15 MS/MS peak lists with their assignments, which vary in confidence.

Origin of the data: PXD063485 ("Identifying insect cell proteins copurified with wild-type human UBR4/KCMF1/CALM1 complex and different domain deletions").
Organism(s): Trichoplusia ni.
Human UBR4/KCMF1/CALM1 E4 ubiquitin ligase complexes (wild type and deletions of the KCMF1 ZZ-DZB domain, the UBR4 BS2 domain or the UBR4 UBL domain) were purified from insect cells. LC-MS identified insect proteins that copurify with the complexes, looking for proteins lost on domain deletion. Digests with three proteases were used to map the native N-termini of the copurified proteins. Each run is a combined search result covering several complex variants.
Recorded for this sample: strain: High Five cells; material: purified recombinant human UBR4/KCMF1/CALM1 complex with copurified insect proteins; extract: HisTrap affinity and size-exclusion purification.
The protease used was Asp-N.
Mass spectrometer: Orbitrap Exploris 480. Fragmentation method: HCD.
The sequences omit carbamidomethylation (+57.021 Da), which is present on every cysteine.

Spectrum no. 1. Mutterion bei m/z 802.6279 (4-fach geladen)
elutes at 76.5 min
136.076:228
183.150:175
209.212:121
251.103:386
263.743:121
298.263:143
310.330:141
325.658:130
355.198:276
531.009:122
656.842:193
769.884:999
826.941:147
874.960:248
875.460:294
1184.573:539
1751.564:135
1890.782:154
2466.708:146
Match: DYYNTKPFGDEEPLPEKPQTSTQRGFY
Reliability: 0.60
Fragment assignments:
- 1184.573: y10
- 656.842: y11++ +K
- 769.884: y13++ +PE
- 874.960: y15++ +PL
- 251.103: a2
- 355.198: internal PEK
- 136.076: imm Y
- 875.460: y15++ iso1

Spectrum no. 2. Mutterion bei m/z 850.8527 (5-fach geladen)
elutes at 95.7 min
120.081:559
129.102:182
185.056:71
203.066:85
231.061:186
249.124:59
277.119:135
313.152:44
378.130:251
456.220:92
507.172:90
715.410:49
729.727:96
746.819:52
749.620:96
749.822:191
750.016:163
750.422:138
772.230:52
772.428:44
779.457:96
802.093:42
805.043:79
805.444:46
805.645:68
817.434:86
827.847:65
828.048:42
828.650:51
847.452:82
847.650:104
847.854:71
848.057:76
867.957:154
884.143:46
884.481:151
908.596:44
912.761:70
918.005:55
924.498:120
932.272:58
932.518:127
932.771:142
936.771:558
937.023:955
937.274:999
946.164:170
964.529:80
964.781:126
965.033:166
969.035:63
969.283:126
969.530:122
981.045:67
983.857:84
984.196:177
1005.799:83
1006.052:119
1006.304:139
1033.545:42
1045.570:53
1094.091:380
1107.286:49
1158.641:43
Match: DDFEPNTIKKLLGESFTKPEIITSAYKARMNKKHNSV
Reliability: 0.90
Fragment assignments:
- 456.220: y4
- 817.434: y14++
- 867.957: y15++ +T
- 924.498: y16++ +I
- 981.045: y17++ +I
- 1045.570: y18++ +E
- 1094.091: y19++ +P
- 729.727: y19+++
- 772.428: y20+++ +K
- 884.143: y23+++ +SFT
- 946.164: y25+++ +GE
- 983.857: y26+++ +L
- 827.847: y36^5
- 231.061: b2 +DD
- 378.130: b3 +F
- 507.172: b4 +E
- 203.066: a2
- 847.452: parent-NH3^5
- 313.152: internal PNT
- 120.081: imm F
- 828.048: y36^5 iso1
- 847.650: parent-NH3^5 iso1
- 847.854: parent-NH3^5 iso2
- 848.057: parent-NH3^5 iso3
- 984.196: y26+++ iso1

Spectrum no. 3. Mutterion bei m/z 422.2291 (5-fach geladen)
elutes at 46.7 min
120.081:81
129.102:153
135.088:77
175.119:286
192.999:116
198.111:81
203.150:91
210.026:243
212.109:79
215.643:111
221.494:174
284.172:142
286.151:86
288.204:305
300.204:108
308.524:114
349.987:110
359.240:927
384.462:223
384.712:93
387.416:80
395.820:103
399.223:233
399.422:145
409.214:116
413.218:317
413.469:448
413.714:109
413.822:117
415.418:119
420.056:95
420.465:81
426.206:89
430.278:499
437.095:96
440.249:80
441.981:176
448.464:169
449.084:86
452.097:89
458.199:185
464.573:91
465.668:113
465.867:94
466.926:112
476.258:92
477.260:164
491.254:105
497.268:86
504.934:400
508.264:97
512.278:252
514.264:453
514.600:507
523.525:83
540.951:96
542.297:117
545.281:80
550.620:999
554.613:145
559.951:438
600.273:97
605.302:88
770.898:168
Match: DARDALERERLSQHAALR
Reliability: 0.90
Fragment assignments:
- 175.119: y1 +R
- 288.204: y2 +L
- 359.240: y3 +A
- 430.278: y4 +A
- 215.643: y4++
- 284.172: y5++ +H
- 399.223: y17^5
- 458.199: b4
- 770.898: b13++
- 514.264: b13+++
- 559.951: b14+++ +H
- 399.422: y17^5 iso1
- 514.600: b13+++ iso1

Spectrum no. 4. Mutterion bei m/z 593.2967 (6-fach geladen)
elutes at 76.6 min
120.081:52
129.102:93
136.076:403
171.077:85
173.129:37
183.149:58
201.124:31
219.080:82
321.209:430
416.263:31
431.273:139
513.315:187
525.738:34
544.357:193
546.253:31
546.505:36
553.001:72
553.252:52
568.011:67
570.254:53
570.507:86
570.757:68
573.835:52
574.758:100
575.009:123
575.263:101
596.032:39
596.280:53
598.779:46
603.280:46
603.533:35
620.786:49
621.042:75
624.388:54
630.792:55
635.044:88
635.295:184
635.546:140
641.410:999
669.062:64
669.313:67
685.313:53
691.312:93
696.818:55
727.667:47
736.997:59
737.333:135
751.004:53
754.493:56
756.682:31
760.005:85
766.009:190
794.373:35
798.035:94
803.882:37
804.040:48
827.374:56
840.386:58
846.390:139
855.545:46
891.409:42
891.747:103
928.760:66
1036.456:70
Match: DMFRKNEEVYGVHSTYDHSLAGYTLPLQRK
Reliability: 0.90
Fragment assignments:
- 431.273: y3 +QRK
- 544.357: y4 +L
- 641.410: y5 +P
- 321.209: y5++
- 754.493: y6 +L
- 855.545: y7 +T
- 573.835: y10++ +AGY
- 525.738: b8++
- 685.313: b11++ +VYG
- 1036.456: b17++
- 691.312: b17+++
- 736.997: b18+++ +H
- 766.009: b19+++ +S
- 827.374: b21+++ +LA
- 846.390: b22+++ +G
- 129.102: y1-H2O
- 624.388: y5-NH3
- 794.373: b13-H2O++
- 219.080: a2
- 173.129: internal SL-CO
- 201.124: internal SL
- 120.081: imm F
- 136.076: imm Y
- 737.333: b18+++ iso1

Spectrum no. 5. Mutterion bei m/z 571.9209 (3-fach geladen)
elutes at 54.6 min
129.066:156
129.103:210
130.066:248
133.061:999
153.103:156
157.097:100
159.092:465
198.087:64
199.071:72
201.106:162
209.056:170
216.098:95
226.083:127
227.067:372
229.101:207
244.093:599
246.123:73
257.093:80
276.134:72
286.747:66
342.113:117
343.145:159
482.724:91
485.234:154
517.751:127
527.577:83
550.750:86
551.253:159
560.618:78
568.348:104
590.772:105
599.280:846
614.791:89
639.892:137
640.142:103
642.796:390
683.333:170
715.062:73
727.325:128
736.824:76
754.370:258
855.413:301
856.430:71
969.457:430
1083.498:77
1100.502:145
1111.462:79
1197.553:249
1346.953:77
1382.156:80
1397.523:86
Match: DQWSPMNTAGRKCY
Reliability: 0.99
Fragment assignments:
- 342.113: y2 +CY
- 683.333: y5 +GRK
- 754.370: y6 +A
- 855.413: y7 +T
- 969.457: y8 +N
- 485.234: y8++
- 1100.502: y9 +M
- 550.750: y9++
- 1197.553: y10 +P
- 599.280: y10++
- 642.796: y11++ +S
- 244.093: b2 +DQ
- 590.772: y10-NH3++
- 727.325: y12-NH3++
- 226.083: b2-H2O
- 227.067: b2-NH3
- 216.098: a2
- 129.066: internal AG
- 201.106: internal PM-CO
- 229.101: internal PM
- 343.145: internal PMN
- 159.092: imm W

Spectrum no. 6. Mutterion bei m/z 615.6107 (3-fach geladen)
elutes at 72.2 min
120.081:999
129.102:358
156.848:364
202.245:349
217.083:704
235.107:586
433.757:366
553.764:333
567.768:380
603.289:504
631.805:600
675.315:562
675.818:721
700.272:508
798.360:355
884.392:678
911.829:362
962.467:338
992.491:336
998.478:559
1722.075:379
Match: DFNDHALAIHAGSFDQS
Reliability: 0.90
Fragment assignments:
- 700.272: b6
- 884.392: b8 +LA
- 567.768: b10++ +IH
- 603.289: b11++ +A
- 631.805: b12++ +G
- 675.315: b13++ +S
- 217.083: y2-NH3
- 235.107: a2
- 120.081: imm F
- 675.818: b13++ iso1

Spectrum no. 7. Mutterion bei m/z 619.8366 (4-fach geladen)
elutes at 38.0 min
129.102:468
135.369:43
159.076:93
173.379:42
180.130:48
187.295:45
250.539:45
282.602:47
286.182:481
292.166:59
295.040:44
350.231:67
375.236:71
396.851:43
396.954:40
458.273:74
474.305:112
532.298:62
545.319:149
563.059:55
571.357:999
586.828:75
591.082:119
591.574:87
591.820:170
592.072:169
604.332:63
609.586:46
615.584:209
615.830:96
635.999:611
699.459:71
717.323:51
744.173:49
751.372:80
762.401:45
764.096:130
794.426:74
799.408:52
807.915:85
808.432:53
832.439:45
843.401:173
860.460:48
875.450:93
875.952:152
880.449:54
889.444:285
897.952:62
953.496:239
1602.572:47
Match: DAGARKEDTSERGKLYKPVSRL
Reliability: 0.90
Fragment assignments:
- 375.236: y3 +SRL
- 474.305: y4 +V
- 571.357: y5 +P
- 286.182: y5++
- 699.459: y6 +K
- 350.231: y6++
- 545.319: y14+++
- 764.096: y20+++
- 591.082: y21++++ +A
- 843.401: b8
- 751.372: b14++
- 807.915: b15++ +L
- 889.444: b16++ +Y
- 953.496: b17++ +K
- 635.999: b17+++
- 799.408: b15-NH3++
- 880.449: b16-H2O++
- 159.076: a2
- 615.584: parent-NH3++++
- 292.166: internal YK
- 615.830: parent-NH3++++ iso1

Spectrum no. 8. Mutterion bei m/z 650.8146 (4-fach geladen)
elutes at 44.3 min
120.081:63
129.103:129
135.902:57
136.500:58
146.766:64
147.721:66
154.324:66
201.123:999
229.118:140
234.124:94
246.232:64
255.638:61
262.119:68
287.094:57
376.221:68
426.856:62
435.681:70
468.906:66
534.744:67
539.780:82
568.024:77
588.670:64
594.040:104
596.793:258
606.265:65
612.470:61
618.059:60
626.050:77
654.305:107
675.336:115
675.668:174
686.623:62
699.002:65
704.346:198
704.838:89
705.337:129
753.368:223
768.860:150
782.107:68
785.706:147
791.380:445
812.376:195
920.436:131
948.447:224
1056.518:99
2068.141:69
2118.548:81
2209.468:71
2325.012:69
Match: DINFSKGSKSQTDDREGCIVTRS
Reliability: 0.90
Fragment assignments:
- 654.305: y11++
- 768.860: y13++ +QT
- 812.376: y14++ +S
- 948.447: y17++ +GSK
- 675.336: y18+++ +K
- 704.346: y19+++ +S
- 753.368: y20+++ +F
- 791.380: y21+++ +N
- 229.118: b2 +DI
- 704.838: b13++
- 201.123: a2
- 234.124: internal NF-CO
- 262.119: internal NF
- 120.081: imm F
- 675.668: y18+++ iso1
- 705.337: b13++ iso1

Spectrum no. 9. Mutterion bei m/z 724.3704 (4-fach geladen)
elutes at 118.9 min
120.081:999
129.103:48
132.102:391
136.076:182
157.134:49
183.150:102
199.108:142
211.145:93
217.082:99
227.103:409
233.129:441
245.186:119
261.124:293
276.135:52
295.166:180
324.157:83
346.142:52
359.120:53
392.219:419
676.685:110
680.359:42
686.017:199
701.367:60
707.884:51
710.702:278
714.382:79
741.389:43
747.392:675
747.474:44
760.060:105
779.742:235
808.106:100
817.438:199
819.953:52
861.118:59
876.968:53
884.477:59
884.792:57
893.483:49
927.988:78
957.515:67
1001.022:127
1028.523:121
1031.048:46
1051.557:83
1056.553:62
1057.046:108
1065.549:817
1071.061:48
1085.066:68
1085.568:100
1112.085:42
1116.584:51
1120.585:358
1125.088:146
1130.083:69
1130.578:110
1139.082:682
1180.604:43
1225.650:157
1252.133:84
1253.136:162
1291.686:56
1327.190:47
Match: DTFQSVYKKLTGREVTFEFPEPYL
Reliability: 0.90
Fragment assignments:
- 132.102: y1 +L
- 295.166: y2 +Y
- 392.219: y3 +P
- 217.082: b2 +DT
- 876.968: b15++
- 1001.022: b17++ +TF
- 1065.549: b18++ +E
- 710.702: b18+++
- 1139.082: b19++ +F
- 1252.133: b21++ +PE
- 346.142: b3-H2O
- 1056.553: b18-H2O++
- 1130.083: b19-H2O++
- 1130.578: b19-NH3++
- 199.108: internal PE-CO
- 227.103: internal PE
- 233.129: internal PY-CO
- 261.124: internal PY
- 276.135: internal FQ
- 324.157: internal PEP
- 120.081: imm F
- 136.076: imm Y
- 1057.046: b18-H2O++ iso1

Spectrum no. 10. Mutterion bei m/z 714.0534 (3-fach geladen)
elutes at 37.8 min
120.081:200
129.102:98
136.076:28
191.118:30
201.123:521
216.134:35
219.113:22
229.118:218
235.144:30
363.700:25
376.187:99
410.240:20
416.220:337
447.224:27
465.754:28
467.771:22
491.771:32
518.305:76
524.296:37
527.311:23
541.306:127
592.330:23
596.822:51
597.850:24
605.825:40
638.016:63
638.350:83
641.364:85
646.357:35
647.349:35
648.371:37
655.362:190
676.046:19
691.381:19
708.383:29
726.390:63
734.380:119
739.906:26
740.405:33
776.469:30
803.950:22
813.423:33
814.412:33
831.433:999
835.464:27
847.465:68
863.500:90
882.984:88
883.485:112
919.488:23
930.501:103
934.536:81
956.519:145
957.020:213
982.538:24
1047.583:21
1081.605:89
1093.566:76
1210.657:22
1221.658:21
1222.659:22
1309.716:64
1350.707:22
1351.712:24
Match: DIFASKKEKYVPSEQRKS
Reliability: 0.99
Fragment assignments:
- 518.305: y4
- 647.349: y5 +E
- 734.380: y6 +S
- 831.433: y7 +P
- 416.220: y7++
- 930.501: y8 +V
- 465.754: y8++
- 1093.566: y9 +Y
- 1221.658: y10 +K
- 1350.707: y11 +E
- 739.906: y12++ +K
- 803.950: y13++ +K
- 847.465: y14++ +S
- 882.984: y15++ +A
- 956.519: y16++ +F
- 638.016: y16+++
- 229.118: b2 +DI
- 376.187: b3 +F
- 447.224: b4 +A
- 919.488: b8
- 1047.583: b9 +K
- 524.296: b9++
- 1210.657: b10 +Y
- 605.825: b10++
- 1309.716: b11 +V
- 655.362: b11++
- 216.134: y2-H2O
- 813.423: y7-H2O
- 814.412: y7-NH3
- 596.822: b10-H2O++
- 646.357: b11-H2O++
- 201.123: a2
- 708.383: parent-NH3+++
- 191.118: internal FA-CO
- 219.113: internal FA
- 726.390: internal PSEQRK
- 120.081: imm F
- 136.076: imm Y
- 638.350: y16+++ iso1
- 740.405: y12++ iso1
- 883.485: y15++ iso1
- 957.020: y16++ iso1
- 1222.659: y10 iso1
- 1351.712: y11 iso1

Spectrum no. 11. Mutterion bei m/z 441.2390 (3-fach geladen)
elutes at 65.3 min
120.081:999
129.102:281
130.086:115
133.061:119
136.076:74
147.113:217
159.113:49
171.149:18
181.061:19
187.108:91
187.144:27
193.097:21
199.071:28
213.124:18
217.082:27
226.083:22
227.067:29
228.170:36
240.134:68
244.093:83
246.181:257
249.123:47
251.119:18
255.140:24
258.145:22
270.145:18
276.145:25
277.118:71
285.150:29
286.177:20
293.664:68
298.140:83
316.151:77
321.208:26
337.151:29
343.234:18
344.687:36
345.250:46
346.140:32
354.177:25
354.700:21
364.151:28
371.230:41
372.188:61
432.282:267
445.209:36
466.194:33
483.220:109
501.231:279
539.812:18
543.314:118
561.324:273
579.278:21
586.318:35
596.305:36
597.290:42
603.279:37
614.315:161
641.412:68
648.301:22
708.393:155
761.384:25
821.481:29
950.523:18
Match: DQKEIFESVVK
Reliability: 0.99
Fragment assignments:
- 147.113: y1 +K
- 246.181: y2 +V
- 345.250: y3 +V
- 432.282: y4 +S
- 561.324: y5 +E
- 708.393: y6 +F
- 354.700: y6++
- 821.481: y7 +I
- 950.523: y8 +E
- 539.812: y9++ +K
- 244.093: b2 +DQ
- 372.188: b3 +K
- 501.231: b4 +E
- 251.119: b4++
- 614.315: b5 +I
- 761.384: b6 +F
- 129.102: y1-H2O
- 130.086: y1-NH3
- 228.170: y2-H2O
- 543.314: y5-H2O
- 226.083: b2-H2O
- 227.067: b2-NH3
- 354.177: b3-H2O
- 483.220: b4-H2O
- 596.305: b5-H2O
- 597.290: b5-NH3
- 586.318: a5
- 159.113: internal SV-CO
- 187.108: internal SV
- 199.071: internal ES-H2O
- 217.082: internal ES
- 240.134: internal KE-H2O
- 249.123: internal FE-CO
- 258.145: internal KE
- 277.118: internal FE
- 286.177: internal SVV
- 298.140: internal ESV-H2O
- 316.151: internal ESV
- 346.140: internal FES-H2O
- 364.151: internal FES
- 371.230: internal KEI
- 120.081: imm F

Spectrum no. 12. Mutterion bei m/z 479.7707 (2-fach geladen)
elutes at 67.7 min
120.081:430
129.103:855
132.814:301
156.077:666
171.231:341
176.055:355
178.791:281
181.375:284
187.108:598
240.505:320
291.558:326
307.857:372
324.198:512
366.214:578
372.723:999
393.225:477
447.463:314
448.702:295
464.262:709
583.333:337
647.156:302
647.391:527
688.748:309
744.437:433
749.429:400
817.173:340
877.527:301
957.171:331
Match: DVPPALPLH
Reliability: 0.99
Fragment assignments:
- 156.077: y1 +H
- 366.214: y3 +PL
- 647.391: y6 +PAL
- 324.198: y6++
- 744.437: y7 +P
- 372.723: y7++
- 187.108: a2

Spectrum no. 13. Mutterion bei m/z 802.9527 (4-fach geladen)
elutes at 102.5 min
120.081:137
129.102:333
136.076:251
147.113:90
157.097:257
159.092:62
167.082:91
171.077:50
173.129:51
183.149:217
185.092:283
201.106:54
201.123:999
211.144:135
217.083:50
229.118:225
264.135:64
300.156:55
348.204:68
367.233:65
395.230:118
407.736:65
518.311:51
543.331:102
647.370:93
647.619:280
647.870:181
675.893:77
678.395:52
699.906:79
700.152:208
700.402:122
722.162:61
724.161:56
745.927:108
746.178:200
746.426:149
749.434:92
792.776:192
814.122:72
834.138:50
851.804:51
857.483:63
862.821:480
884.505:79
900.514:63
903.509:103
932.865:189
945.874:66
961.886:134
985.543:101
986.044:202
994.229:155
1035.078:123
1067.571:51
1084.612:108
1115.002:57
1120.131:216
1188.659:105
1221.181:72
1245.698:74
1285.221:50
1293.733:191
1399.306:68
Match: DLPSPLPLHAVVWAPRADNKKVFNPWLK
Reliability: 0.90
Fragment assignments:
- 147.113: y1 +K
- 543.331: y4 +PWL
- 903.509: y7 +VFN
- 985.543: y16++
- 1035.078: y17++ +V
- 1084.612: y18++ +V
- 1120.131: y19++ +A
- 1188.659: y20++ +H
- 792.776: y20+++
- 1293.733: y22++ +PL
- 862.821: y22+++
- 900.514: y23+++ +L
- 932.865: y24+++ +P
- 961.886: y25+++ +S
- 994.229: y26+++ +P
- 745.927: y26++++
- 229.118: b2 +DL
- 129.102: y1-H2O
- 1285.221: y22-NH3++
- 201.123: a2
- 157.097: internal PS-CO
- 167.082: internal PS-H2O
- 183.149: internal LP-CO
- 185.092: internal PS
- 211.144: internal LP
- 348.204: internal PLH
- 395.230: internal LPSP
- 518.311: internal PLHAV
- 120.081: imm F
- 159.092: imm W
- 746.178: y26++++ iso1
- 746.426: y26++++ iso2
- 986.044: y16++ iso1

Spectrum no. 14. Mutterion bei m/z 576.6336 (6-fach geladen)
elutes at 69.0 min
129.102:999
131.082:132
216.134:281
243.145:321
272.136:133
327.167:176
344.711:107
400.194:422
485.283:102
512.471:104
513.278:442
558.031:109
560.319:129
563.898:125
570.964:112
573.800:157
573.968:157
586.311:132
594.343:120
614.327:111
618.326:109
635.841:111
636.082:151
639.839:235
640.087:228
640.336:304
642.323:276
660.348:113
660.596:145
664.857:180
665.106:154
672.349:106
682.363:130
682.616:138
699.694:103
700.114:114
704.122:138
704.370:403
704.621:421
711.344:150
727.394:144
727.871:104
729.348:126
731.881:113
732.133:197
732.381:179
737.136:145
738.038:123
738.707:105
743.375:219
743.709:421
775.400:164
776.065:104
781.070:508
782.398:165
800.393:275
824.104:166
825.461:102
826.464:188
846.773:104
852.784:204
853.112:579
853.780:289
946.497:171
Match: DRQIESAVSKLMEETRQEHLKEEERKQK
Reliability: 0.99
Fragment assignments:
- 344.711: y5++
- 946.497: y7 +EE
- 594.343: y9++ +LK
- 727.394: y11++ +EH
- 699.694: y16+++
- 743.375: y17+++ +M
- 781.070: y18+++ +L
- 852.784: y20+++ +SK
- 272.136: b2 +DR
- 400.194: b3 +Q
- 513.278: b4 +I
- 642.323: b5 +E
- 729.348: b6 +S
- 800.393: b7 +A
- 129.102: y1-H2O
- 711.344: b6-H2O
- 485.283: a4
- 614.327: a5
- 573.800: parent-NH3^6
- 573.968: parent-NH3^6 iso1
- 743.709: y17+++ iso1
- 853.112: y20+++ iso1

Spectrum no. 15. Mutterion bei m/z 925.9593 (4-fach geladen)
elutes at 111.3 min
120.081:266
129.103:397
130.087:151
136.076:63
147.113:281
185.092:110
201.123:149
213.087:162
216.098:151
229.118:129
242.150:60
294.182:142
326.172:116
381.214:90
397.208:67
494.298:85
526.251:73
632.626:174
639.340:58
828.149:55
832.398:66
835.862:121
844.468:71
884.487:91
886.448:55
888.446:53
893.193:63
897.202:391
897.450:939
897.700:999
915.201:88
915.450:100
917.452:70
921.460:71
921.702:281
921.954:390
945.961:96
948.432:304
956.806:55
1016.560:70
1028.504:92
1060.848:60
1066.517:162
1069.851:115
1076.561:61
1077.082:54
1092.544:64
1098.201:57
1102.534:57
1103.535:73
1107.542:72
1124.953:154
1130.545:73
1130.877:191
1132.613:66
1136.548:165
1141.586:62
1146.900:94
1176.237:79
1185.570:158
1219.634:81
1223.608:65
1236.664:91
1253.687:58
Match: DTRKTLEEEMLCRIDMENTVQSLREELSFK
Reliability: 0.90
Fragment assignments:
- 147.113: y1 +K
- 294.182: y2 +F
- 381.214: y3 +S
- 494.298: y4 +L
- 1236.664: y10
- 897.202: y29++++
- 1102.534: b9
- 888.446: b14++
- 945.961: b15++ +D
- 1069.851: b26+++
- 1107.542: b27+++ +L
- 1136.548: b28+++ +S
- 1185.570: b29+++ +F
- 129.103: y1-H2O
- 130.087: y1-NH3
- 1219.634: y10-NH3
- 897.450: y15-NH3++
- 921.460: parent-H2O++++
- 921.702: parent-NH3++++
- 120.081: imm F
- 921.954: parent-NH3++++ iso1
- 1103.535: b9 iso1